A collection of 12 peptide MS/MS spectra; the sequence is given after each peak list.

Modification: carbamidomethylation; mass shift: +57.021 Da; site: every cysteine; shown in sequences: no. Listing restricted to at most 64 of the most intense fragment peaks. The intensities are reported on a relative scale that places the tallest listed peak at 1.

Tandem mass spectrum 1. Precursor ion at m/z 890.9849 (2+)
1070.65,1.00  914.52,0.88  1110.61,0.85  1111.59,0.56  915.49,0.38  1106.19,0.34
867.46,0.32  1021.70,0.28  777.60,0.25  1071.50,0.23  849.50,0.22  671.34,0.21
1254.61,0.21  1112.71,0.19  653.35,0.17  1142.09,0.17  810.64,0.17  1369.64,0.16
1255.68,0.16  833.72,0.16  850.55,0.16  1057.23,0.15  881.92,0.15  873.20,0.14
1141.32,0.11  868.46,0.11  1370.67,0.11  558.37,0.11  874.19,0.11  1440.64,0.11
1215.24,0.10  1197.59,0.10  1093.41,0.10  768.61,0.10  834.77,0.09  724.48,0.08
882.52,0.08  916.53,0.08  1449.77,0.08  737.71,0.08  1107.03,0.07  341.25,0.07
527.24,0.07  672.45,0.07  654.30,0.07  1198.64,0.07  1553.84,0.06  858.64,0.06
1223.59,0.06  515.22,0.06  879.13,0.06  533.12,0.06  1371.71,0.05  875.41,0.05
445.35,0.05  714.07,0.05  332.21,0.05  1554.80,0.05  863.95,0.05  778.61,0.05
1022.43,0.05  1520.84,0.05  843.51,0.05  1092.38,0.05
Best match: VQLADGSPVPCVLLANK
Assignment confidence: 0.99
Peak annotations: y3 332.21 | b3 341.25 | y4 445.35 | b5 527.24 | y5 558.37 | b7-18 653.35 | b7 671.34 | b7+i 672.45 | y15(2+) 777.60 | b9-18 849.50 | b9-18+i 850.55 | b9 867.46 | b9+i 868.46 | prec-18(2+) 881.92 | y8 914.52 | y8+i 915.49 | y10 1110.61 | y10+i 1111.59 | y11 1197.59 | y11+i 1198.64 | b12 1223.59 | y12 1254.61 | y12+i 1255.68 | y13 1369.64 | y13+i 1370.67 | y14 1440.64 | b14 1449.77 | b15 1520.84 | y15 1553.84 | y15+i 1554.80

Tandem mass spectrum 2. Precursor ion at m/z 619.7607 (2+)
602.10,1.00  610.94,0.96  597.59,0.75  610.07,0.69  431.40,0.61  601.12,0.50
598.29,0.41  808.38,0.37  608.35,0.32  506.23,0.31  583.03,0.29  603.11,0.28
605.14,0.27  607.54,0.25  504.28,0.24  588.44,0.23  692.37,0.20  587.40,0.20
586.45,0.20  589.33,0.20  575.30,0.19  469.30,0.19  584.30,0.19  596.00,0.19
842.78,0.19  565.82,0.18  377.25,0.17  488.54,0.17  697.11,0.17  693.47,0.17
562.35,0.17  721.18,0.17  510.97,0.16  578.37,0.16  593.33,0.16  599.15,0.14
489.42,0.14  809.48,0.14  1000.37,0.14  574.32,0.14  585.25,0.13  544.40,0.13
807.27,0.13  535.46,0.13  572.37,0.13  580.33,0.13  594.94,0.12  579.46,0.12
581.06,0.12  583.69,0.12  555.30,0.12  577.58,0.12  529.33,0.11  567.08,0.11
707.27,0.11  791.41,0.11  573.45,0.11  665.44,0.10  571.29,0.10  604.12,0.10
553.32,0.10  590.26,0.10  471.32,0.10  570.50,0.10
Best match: ENSTDSVERSD
Assignment confidence: 0.99
Peak annotations: y3 377.25 | y4 506.23 | y5 605.14 | prec-18(2+) 610.94 | y6 692.37 | y7 807.27 | b9-18 1000.37

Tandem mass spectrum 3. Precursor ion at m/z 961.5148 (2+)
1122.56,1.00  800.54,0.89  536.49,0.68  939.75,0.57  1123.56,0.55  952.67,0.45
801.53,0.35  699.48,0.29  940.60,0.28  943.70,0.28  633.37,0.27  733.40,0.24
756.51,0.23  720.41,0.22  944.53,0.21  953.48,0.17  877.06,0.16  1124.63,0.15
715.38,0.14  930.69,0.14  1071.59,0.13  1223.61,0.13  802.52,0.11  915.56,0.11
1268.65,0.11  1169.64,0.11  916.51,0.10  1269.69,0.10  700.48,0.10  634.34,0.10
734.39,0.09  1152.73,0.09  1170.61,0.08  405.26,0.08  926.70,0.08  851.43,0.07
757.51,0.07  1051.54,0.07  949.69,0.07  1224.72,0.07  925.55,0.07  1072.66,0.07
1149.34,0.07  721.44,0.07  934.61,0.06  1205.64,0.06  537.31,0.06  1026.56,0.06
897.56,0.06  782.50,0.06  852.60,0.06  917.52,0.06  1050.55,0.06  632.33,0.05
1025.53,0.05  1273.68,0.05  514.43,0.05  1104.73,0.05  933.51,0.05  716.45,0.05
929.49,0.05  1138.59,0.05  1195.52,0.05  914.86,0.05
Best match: AFTGFIVDRDTPGITVGR
Assignment confidence: 0.90
Peak annotations: y10(2+) 536.49 | y7 699.48 | y7+i 700.48 | y8-18 782.50 | y8 800.54 | y8+i 801.53 | b8 851.43 | y9-18 897.56 | y9 915.56 | prec-18(2+) 952.67 | y10 1071.59 | y10+i 1072.66 | b10-18 1104.73 | b10 1122.56 | b10+i 1123.56 | y11-17 1169.64 | y11-17+i 1170.61 | b11-18 1205.64 | b11 1223.61 | b11+i 1224.72 | y12-17 1268.65 | y12-17+i 1269.69

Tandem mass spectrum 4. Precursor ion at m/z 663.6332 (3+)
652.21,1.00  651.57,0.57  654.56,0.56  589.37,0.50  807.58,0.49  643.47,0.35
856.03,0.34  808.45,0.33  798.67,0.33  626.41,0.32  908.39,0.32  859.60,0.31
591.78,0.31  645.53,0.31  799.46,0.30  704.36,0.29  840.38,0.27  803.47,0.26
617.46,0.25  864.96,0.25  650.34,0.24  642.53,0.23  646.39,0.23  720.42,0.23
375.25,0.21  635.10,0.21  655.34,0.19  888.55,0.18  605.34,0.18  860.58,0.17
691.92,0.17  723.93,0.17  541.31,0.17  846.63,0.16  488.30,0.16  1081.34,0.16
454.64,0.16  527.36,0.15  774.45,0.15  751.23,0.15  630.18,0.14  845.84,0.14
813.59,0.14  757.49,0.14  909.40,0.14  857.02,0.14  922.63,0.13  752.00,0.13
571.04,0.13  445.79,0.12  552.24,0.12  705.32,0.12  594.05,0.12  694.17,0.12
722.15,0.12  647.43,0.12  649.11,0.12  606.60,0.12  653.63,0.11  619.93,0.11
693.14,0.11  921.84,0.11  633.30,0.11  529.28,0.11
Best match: LFNSGMDCGVTSMTINNK
Assignment confidence: 0.90
Peak annotations: y3 or b3 375.25 | y4 488.30 | b10(2+) 541.31 | y5 589.37 | b11(2+) 591.78 | b12-18(2+) 626.41 | b6-17 633.30 | b6 650.34 | y6 720.42 | y7 807.58 | y7+i 808.45 | b16-18(2+) or y16-18(2+) 856.03 | y16(2+) or b16(2+) 864.96 | y8 or b8-17 908.39 | b17(2+) 921.84

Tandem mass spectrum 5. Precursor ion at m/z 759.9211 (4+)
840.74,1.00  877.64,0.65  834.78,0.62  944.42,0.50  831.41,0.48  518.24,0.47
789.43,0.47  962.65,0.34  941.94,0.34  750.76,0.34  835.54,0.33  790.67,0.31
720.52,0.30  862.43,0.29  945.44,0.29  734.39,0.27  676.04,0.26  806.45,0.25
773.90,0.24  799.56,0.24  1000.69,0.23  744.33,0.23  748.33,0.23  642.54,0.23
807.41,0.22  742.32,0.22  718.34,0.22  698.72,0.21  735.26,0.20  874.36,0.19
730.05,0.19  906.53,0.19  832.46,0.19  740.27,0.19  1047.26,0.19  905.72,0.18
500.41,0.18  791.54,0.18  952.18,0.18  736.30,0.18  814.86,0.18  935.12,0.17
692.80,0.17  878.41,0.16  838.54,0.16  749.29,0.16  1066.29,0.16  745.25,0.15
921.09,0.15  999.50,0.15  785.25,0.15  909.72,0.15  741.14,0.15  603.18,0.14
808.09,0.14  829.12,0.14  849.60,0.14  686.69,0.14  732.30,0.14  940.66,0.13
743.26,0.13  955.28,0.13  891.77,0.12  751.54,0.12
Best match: AFAEALEVIPITLAENAGLNPIATVTELR
Assignment confidence: 0.99
Peak annotations: y4 518.24 | b6 603.18 | y6 718.34 | b14(2+) 720.52 | b7 732.30 | y7 789.43 | y15(2+) 799.56 | b8 831.41 | b8+i 832.46 | y16(2+) 834.78 | b17(2+) 877.64 | y17(2+) 891.77 | y18(2+) 941.94 | b9 944.42 | b9+i 945.44 | b19(2+) 962.65 | y9 999.50 | y20(2+) 1047.26

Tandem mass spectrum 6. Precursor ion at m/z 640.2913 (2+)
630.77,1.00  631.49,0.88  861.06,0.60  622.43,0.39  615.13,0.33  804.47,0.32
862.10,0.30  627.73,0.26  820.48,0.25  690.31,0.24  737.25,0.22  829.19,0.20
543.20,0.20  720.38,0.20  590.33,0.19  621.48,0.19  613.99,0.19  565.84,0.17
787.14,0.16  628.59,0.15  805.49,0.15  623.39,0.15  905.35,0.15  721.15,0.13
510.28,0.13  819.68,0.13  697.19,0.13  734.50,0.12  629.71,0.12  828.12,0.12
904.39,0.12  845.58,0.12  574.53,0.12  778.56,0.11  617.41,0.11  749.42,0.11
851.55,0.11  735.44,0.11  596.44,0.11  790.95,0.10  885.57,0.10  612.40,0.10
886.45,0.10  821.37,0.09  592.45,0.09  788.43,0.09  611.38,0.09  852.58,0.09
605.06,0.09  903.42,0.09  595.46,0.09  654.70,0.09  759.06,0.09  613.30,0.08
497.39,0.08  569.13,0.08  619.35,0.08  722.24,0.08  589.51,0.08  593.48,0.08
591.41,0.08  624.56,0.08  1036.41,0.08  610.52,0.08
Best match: QAEDVFNTDQL
Assignment confidence: 0.90
Peak annotations: b5 543.20 | y5 590.33 | y5+i 591.41 | prec-18(2+) 631.49 | b6 690.31 | y6 737.25 | b7 804.47 | b7+i 805.49 | b8 905.35

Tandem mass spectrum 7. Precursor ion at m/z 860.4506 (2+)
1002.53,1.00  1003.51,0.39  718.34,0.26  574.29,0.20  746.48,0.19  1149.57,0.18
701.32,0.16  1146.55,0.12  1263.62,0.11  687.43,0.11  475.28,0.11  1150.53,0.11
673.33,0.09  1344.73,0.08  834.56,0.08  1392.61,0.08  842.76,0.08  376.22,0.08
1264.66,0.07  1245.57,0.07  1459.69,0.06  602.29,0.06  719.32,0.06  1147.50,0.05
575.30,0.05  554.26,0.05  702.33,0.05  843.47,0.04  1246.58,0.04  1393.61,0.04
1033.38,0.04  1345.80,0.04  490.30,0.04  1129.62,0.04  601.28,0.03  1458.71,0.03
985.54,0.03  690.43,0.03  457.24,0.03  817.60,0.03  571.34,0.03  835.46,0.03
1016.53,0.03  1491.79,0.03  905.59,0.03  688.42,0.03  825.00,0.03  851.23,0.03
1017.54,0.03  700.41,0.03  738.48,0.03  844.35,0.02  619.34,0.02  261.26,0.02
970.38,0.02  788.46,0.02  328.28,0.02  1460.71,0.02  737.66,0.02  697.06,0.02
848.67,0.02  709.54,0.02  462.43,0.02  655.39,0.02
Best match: VEVENFPAFIVVDNK
Assignment confidence: 0.99
Peak annotations: y2 261.26 | b3 328.28 | y3 376.22 | y4 475.28 | b5-17 554.26 | b5 571.34 | y5 574.29 | y6 687.43 | y6+i 688.42 | a6 690.43 | b6-18 700.41 | b6-17 701.32 | b6-17+i 702.33 | b6 718.34 | b6+i 719.32 | y13(2+) 746.48 | y7 834.56 | y7+i 835.46 | y8 905.59 | y9-17 985.54 | y9 1002.53 | y9+i 1003.51 | b9-17 1016.53 | b9 1033.38 | b10-17 1129.62 | b10 1146.55 | b10+i 1147.50 | y10 1149.57 | y10+i 1150.53 | y11 1263.62 | y11+i 1264.66 | b12 1344.73 | b12+i 1345.80 | y12 1392.61 | y12+i 1393.61 | b13 1459.69 | b13+i 1460.71 | y13 1491.79

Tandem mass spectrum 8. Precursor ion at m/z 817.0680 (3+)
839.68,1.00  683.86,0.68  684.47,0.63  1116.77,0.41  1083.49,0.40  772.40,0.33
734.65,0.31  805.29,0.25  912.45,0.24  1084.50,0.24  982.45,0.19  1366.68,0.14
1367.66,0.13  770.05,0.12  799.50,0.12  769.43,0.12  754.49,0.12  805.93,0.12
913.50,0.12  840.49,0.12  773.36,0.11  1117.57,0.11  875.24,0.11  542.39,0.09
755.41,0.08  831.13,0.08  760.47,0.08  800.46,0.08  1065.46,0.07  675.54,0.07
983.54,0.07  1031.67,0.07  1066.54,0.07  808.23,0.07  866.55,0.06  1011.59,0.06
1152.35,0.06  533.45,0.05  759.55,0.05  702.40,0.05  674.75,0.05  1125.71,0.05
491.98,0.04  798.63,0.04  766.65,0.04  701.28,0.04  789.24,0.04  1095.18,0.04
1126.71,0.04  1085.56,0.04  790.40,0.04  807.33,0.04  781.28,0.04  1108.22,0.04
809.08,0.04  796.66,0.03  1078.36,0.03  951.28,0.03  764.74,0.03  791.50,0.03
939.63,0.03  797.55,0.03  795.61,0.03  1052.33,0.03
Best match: QLSDQEAPLTPGSNVDDFFGIAK
Assignment confidence: 0.90
Peak annotations: b10(2+) 542.39 | y13(2+) 683.86 | b6 701.28 | y14(2+) 734.65 | b15(2+) 769.43 | b7 772.40 | b7+i 773.36 | y16(2+) 839.68 | y17(2+) 875.24 | y8 912.45 | y8+i 913.50 | y18(2+) 939.63 | b9 982.45 | b9+i 983.54 | y9 1011.59 | b19(2+) 1031.67 | b10 1083.49 | b10+i 1084.50 | b21(2+) 1116.77 | y10 1125.71 | y10+i 1126.71 | y13 1366.68 | y13+i 1367.66

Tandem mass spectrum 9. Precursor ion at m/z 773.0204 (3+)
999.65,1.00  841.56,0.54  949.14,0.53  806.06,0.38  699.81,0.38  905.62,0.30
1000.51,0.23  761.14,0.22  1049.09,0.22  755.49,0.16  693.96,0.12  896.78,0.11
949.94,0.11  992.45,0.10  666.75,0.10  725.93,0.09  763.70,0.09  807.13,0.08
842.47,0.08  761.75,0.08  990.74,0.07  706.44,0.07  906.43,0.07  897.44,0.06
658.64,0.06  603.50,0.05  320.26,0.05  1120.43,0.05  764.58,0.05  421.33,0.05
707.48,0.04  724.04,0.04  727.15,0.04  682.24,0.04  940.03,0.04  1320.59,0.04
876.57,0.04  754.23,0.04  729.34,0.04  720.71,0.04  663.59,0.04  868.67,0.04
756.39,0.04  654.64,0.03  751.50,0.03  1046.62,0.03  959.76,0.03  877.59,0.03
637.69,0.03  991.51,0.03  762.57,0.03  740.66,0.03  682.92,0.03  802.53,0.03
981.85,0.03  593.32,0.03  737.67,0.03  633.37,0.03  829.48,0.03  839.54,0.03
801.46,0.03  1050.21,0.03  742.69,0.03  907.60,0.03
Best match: GYVTSQACSGTAEHSLTTQYR
Assignment confidence: 0.99
Peak annotations: b4 421.33 | y10(2+) 603.50 | y18(3+) 666.75 | y12(2+) 682.24 | y19(3+) 699.81 | y14(2+) 806.06 | y15(2+) 841.56 | y16-18(2+) or y16-17(2+) 896.78 | y16(2+) 905.62 | y17(2+) 949.14 | y18(2+) 999.65 | y19(2+) 1049.09

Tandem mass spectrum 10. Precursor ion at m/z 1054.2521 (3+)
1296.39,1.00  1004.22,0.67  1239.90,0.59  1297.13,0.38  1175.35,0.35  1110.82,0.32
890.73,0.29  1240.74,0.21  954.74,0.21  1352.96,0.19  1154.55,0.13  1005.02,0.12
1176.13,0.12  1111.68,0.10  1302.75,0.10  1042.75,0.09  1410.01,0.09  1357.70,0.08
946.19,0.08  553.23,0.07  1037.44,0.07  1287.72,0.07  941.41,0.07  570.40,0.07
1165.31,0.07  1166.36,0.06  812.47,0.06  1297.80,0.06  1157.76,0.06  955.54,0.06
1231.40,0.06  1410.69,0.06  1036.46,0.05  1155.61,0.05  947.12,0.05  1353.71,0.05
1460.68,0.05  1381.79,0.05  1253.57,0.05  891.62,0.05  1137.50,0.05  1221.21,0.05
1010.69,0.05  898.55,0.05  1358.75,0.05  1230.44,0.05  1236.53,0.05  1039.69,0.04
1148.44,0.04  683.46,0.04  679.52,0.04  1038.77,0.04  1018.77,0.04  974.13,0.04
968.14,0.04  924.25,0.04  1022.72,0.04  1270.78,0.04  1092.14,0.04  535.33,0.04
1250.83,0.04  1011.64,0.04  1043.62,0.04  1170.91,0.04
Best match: GAITNILEENVVQPLLVSTSAIHLATETVK
Assignment confidence: 0.90
Peak annotations: b6-17 553.23 | b6 570.40 | b7 683.46 | b8 812.47 | y17(2+) 890.73 | y8 898.55 | b9 941.41 | y18(2+) 954.74 | y19(2+) 1004.22 | y21(2+) 1110.82 | b11-17 1137.50 | b11 1154.55 | b11+i 1155.61 | y22(2+) 1175.35 | y23(2+) 1239.90 | y12 1270.78 | y24(2+) 1296.39 | y25(2+) 1352.96 | y13 1357.70 | y13+i 1358.75 | b13 1381.79 | y26(2+) 1410.01

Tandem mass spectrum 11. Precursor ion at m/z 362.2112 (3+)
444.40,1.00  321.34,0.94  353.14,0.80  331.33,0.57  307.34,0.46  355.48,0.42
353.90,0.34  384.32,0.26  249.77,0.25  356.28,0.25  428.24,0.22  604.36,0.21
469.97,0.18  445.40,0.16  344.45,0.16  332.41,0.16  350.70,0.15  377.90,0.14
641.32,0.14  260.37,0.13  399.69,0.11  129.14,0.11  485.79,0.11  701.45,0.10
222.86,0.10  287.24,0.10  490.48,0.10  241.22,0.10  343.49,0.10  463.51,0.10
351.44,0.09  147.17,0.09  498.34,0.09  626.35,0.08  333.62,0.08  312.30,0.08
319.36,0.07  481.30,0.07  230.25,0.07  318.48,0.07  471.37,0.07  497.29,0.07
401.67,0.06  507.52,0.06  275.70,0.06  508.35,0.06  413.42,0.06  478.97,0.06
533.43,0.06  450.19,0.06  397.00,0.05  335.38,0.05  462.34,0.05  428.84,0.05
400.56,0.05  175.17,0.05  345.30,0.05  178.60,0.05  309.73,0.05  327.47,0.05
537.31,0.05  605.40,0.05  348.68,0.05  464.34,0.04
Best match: KTGPPCIALK
Assignment confidence: 0.99
Peak annotations: y1-18 129.14 | y1 147.17 | y4(2+) 222.86 | b2 230.25 | b5(2+) 241.22 | y2 260.37 | b3 287.24 | b6(2+) 321.34 | y3 331.33 | y6(2+) 351.44 | b7(2+) 377.90 | b4 384.32 | y7(2+) 399.69 | b8(2+) 413.42 | y8(2+) 428.24 | y4 444.40 | y4+i 445.40 | b9(2+) or y9-18(2+) 469.97 | y9(2+) 478.97 | b5 481.30 | y5 604.36 | y5+i 605.40 | b6 641.32 | y6 701.45

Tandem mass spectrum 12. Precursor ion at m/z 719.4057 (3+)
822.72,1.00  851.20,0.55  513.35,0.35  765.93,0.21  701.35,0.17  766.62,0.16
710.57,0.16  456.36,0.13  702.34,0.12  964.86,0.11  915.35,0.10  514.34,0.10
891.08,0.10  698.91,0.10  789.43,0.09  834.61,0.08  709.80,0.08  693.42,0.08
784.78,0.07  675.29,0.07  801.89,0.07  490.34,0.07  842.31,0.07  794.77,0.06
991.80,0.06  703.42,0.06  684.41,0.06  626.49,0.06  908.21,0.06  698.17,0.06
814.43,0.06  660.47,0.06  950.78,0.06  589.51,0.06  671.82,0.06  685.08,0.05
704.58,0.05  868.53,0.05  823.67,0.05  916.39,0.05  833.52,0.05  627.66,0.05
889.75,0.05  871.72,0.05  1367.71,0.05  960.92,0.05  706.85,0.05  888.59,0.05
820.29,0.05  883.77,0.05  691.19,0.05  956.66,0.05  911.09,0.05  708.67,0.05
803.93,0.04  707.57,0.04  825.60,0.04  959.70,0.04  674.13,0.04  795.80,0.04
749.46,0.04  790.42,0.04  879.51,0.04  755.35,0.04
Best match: DILGENILDTLGIYLGPLAR
Assignment confidence: 0.99
Peak annotations: y4 456.36 | y5 513.35 | y5+i 514.34 | y6 626.49 | b13(2+) 684.41 | y13(2+) 701.35 | b7 755.35 | b14(2+) 765.93 | y7 789.43 | y7+i 790.42 | b15(2+) 822.72 | b16(2+) 851.20 | b8 868.53 | y16(2+) 879.51 | y17(2+) 908.21 | y9 959.70 | y18(2+) 964.86 | b13 1367.71

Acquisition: The sample analysed here came from Magallana gigas. The study asks how hypoxia-reoxygenation stress changes mitochondrial function and the mitochondrial proteome and phosphoproteome of the hypoxia-tolerant Pacific oyster. Gill mitochondria from oysters exposed to normoxia (control), 24 h hypoxia, or hypoxia followed by 1 h reoxygenation were analysed. Total mitochondrial proteome (n=3 per condition) and phosphoprotein-enriched fractions (n=5 per condition) were measured. For digestion, trypsin was used. Expect fragment mass errors of up to 0.5 m/z.